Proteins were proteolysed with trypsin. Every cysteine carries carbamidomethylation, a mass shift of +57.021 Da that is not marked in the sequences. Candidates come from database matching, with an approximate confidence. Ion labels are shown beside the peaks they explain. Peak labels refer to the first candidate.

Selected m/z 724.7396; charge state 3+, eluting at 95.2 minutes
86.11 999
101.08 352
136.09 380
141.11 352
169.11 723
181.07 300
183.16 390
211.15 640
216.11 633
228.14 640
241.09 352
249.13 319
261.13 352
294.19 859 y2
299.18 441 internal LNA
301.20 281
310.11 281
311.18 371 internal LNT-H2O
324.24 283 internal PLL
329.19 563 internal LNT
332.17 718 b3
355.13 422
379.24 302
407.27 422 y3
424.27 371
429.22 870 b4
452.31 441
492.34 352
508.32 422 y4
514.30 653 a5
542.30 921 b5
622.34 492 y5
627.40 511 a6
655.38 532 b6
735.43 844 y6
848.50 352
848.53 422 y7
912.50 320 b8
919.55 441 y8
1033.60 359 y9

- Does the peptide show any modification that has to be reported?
  Negative.

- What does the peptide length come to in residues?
  Residues: 19.

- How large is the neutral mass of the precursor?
  Take the m/z, subtract 1.00728, multiply what remains by 3, and you get 2171.197 Da.

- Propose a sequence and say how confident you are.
  PAYPLLQENLNALLNTLFK
Probability: 99%